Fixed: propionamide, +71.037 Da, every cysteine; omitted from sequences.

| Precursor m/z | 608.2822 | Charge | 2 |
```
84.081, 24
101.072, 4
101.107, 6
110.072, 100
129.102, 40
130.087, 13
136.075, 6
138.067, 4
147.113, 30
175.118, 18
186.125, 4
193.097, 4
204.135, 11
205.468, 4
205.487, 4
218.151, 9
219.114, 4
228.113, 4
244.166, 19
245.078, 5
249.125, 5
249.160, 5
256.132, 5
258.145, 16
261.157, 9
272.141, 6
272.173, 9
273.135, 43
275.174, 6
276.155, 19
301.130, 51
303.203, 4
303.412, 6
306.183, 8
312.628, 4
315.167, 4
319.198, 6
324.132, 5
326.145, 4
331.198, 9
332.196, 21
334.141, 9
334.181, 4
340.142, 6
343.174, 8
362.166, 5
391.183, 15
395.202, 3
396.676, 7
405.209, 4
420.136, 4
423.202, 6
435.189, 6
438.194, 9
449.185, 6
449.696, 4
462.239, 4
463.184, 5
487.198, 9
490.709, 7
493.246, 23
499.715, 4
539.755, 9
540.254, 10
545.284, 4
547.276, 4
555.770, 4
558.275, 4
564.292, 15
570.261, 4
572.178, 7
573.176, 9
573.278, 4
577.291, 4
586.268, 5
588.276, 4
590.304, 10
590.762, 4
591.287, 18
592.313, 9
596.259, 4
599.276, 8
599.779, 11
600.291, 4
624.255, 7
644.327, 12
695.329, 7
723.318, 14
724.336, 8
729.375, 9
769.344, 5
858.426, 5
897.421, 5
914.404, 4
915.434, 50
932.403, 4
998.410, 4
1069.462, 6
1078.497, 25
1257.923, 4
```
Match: HYGEHVCTAK
Assignment confidence: near certain
Lower-ranked matches: none in contention
Modifications: only the fixed ones | Theoretical neutral mass: 1214.5502 Da | Mass error: -0.3 ppm | Explained intensity: 57% | Backbone bonds with an ion: 9 of 9 | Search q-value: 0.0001 | From protein: Myb-binding protein 1A (MYBBP1A, Q9BQG0) | Position in protein: 332-341 | Residues whose order the peaks leave open: none
Marked peaks:
- imm K-NH3, 84.081
- imm K, 101.107
- imm H, 110.072
- y1-H2O, 129.102
- y1-NH3, 130.087
- imm Y, 136.075
- y1, 147.113
- y2, 218.151
- a2, 273.135
- b2, 301.130
- b5²⁺, 312.628
- y3, 319.198
- internal-GEH, 324.132
- b3-H2O, 340.142
- b6²⁺, 362.166
- internal-GEHV, 423.202
- b7²⁺, 449.185
- b4, 487.198
- b8-H2O²⁺, 490.709
- y4, 493.246
- b8²⁺, 499.715
- y9²⁺, 539.755
- y9²⁺ M+1, 540.254
- y5, 592.313
- a5, 596.259
- prec-H2O²⁺, 599.276
- prec-NH3²⁺, 599.779
- b5, 624.255
- a6, 695.329
- b6, 723.318
- y6, 729.375
- y7, 858.426
- y8-H2O, 897.421
- y8, 915.434
- b8, 998.410
- b9, 1069.462
- y9, 1078.497

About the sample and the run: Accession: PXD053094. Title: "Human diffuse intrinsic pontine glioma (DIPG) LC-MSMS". This one is from Homo sapiens. Experimental condition: material: anti-Flag immunoprecipitate from whole-cell lysate; extract: Flag affinity pull-down, SDS-PAGE gel bands. Proteolysis: trypsin. Acquisition: HCD on Q Exactive HF.